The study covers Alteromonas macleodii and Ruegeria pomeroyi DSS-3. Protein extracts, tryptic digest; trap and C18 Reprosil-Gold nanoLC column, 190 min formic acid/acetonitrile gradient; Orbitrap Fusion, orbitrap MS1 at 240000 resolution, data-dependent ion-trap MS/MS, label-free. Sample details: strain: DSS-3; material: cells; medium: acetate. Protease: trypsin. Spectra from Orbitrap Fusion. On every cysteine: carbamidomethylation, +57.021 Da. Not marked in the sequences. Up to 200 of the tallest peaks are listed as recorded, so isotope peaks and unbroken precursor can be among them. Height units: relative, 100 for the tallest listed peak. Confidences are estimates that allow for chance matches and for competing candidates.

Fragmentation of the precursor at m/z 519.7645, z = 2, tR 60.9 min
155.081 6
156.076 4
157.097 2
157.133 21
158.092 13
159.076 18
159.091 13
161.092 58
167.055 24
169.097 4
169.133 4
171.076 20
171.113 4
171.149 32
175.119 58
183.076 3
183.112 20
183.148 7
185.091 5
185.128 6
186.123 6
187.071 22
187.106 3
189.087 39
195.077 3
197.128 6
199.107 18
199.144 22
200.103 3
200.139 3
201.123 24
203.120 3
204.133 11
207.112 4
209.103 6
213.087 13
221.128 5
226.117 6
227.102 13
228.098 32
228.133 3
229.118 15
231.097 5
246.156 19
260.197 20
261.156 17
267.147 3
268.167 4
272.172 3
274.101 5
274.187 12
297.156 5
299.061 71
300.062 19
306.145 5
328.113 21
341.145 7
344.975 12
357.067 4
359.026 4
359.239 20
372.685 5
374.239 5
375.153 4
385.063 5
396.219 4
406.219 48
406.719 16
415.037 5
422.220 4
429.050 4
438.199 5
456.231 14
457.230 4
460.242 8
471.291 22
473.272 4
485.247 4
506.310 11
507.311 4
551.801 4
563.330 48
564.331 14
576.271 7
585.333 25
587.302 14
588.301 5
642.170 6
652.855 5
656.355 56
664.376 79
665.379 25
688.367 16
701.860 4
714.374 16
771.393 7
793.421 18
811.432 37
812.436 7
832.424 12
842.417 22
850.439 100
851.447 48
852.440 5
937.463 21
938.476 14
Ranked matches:
* TSGETGFLAR	0.99
Molecular formula: C44H71N13O16
Calculated monoisotopic mass: 1037.5142 Da
Precursor error: +0.3 ppm
Matched intensity: 40%
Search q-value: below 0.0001
From protein: Transcriptional regulator, IclR family (SPOA0268, Q5LKW1)
Organism: Ruegeria pomeroyi
Order not shown by the fragments: none
Fragment ions:
175.119: y1 +R
246.156: y2 +A
359.239: y3 +L
506.310: y4 +F
563.330: y5 +G
664.376: y6 +T
793.421: y7 +E
850.439: y8 +G
937.463: y9 +S
189.087: b2 +TS
375.153: b4 +GE
158.092: y1-NH3
832.424: y8-H2O
171.076: b2-H2O
228.098: b3-H2O
161.092: a2
274.101: internal-SGE
306.145: internal-TGF
507.311: y4 13C
564.331: y5 13C
665.379: y6 13C
851.447: y8 13C